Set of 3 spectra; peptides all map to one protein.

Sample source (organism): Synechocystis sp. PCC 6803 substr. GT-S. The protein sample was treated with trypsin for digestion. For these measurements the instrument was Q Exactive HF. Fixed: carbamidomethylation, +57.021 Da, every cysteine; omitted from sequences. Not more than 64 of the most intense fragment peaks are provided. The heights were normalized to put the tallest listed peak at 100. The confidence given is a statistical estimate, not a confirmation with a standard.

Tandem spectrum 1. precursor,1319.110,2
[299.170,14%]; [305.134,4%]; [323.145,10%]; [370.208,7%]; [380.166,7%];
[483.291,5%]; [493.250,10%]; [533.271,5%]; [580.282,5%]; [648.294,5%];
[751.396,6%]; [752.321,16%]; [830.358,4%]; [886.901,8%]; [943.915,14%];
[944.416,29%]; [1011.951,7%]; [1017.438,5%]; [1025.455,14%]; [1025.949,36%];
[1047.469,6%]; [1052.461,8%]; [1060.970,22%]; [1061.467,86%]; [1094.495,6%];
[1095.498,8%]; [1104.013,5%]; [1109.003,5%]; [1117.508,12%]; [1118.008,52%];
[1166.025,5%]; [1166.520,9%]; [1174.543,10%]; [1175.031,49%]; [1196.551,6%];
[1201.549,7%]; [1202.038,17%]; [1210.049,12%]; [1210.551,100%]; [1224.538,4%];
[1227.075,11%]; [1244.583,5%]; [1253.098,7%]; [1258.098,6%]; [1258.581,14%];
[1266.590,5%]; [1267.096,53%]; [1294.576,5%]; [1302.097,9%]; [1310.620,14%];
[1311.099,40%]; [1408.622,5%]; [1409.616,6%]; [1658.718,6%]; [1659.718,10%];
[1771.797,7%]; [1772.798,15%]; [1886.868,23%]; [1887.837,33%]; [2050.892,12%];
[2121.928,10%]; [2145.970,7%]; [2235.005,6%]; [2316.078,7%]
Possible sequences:
  ANHGLSGDARDEANSYLDYAINALS: near certain, 99%
Peak assignments: internal AIN at 299.170, b3-H2O at 305.134, b3 at 323.145, internal AINA at 370.208, b4 at 380.166, b5 at 493.250, b6 at 580.282, y7 at 751.396, b8 at 752.321, b18(2+) at 943.915, b18(2+) isotope at 944.416, b19(2+) at 1025.455, b20-NH3(2+) at 1052.461, b20(2+) at 1060.970, b11 at 1094.495, b11 isotope at 1095.498, b21-NH3(2+) at 1109.003, b21(2+) at 1117.508, b22-NH3(2+) at 1166.025, b22-NH3(2+) isotope at 1166.520, b22(2+) at 1174.543, b23-NH3(2+) at 1201.549, b23(2+) at 1210.049, b24(2+) at 1266.590, b13 at 1294.576, b14 at 1408.622, b14 isotope at 1409.616, b16 at 1658.718, b16 isotope at 1659.718, b17 at 1771.797, b17 isotope at 1772.798

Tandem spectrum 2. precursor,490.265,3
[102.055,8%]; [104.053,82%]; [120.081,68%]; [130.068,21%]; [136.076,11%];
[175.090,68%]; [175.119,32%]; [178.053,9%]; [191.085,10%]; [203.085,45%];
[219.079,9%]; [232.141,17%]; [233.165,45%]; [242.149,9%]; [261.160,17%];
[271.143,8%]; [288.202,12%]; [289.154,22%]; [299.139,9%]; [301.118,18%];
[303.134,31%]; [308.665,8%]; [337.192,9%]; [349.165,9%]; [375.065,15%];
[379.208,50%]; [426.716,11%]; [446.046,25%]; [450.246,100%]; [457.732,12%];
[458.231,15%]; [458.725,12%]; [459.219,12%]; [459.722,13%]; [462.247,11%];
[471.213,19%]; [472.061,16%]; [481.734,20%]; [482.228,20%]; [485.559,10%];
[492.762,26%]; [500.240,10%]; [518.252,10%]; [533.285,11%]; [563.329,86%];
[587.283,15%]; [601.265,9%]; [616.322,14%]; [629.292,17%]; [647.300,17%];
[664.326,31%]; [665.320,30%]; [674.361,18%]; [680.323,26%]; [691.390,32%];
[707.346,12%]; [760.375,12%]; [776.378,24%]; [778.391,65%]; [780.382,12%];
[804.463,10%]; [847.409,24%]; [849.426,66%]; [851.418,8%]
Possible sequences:
  FLSSTELQIAFGR: near certain, 99%
Peak assignments: E immonium at 102.055, F immonium at 120.081, y1 at 175.119, y2 at 232.141, a2 at 233.165, internal LQ at 242.149, b2 at 261.160, y3 at 379.208, y4 at 450.246, y5 at 563.329, b6-H2O at 647.300, b6 at 665.320, y6-NH3 at 674.361, y6 at 691.390, b7 at 778.391

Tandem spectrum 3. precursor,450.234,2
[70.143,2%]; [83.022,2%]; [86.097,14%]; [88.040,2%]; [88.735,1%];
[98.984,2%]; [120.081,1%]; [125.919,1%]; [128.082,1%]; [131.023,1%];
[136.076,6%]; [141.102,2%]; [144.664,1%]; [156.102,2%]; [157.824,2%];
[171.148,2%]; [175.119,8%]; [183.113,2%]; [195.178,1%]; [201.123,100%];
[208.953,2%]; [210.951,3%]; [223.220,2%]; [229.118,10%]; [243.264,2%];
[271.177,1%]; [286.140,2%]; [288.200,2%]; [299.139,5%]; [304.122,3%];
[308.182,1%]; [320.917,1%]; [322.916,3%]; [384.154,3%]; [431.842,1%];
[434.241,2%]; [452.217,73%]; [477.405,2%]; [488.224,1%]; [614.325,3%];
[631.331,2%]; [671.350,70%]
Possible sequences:
  DIGYYLR: very likely, 90%
Peak assignments: L/I immonium at 86.097, a1 at 88.040, Y immonium at 136.076, y1 at 175.119, a2 at 201.123, b2 at 229.118, y2-NH3 at 271.177, b3 at 286.140, y2 at 288.200, internal GYY at 384.154, y3-NH3 at 434.241, y4 at 614.325, y5 at 671.350

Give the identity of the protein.
C-phycocyanin alpha subunit (cpcA, Q54715).

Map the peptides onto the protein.
FLSSTELQIAFGR (18-30), DIGYYLR (87-93), ANHGLSGDARDEANSYLDYAINALS (138-162).

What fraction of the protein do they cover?
The covered part amounts to 45 of 162 residues (28%).